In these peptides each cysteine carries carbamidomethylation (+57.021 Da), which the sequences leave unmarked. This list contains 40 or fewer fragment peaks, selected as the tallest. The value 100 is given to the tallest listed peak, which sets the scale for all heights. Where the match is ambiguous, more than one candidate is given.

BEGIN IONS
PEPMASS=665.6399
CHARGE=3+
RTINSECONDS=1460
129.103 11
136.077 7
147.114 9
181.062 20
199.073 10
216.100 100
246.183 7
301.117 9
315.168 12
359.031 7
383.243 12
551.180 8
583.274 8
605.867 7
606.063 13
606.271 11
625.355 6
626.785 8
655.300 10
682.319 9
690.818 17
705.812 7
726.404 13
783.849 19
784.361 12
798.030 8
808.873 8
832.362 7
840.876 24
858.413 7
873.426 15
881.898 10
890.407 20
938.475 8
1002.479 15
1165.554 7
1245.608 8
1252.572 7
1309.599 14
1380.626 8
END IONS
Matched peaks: 216.10 = b2, 840.88 = y15++, 890.41 = y16++, 783.85 = y14++, 690.82 = y12++, 1002.48 = y8, 873.43 = y7, 1309.60 = y11, 726.40 = y6, 383.24 = y3, 315.17 = b3, 129.10 = y1-H2O, 655.30 = y11++, 199.07 = b2-NH3, 881.90 = y16-NH3++, 147.11 = y1, 301.12 = int(NGE), 808.87 = y15-CH4SO++, 583.27 = y9++, 1380.63 = y12, 626.79 = y10++, 938.48 = y8-CH4SO, 1165.55 = y9, 832.36 = y15-NH3++, 136.08 = Imm-Y, 246.18 = y2, 858.41 = y16-CH4SO++, 1252.57 = y10
Putative peptide: SQVNGEAGSYEM[Oxidation]TNQHVK - 99%
Modified residues: oxidation on M12
Molecular formula: C81H127N25O32S
Explained intensity: 78%
Cleavages seen: 13 of 17
Source protein: CTD small phosphatase-like protein 2 (CTDSPL2, Q05D32)
Protein positions: 104-121
Observed mass: 1993.898 Da

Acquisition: The biological source of the sample is Homo sapiens. Peptides were generated by digestion with trypsin. Fragmentation: HCD.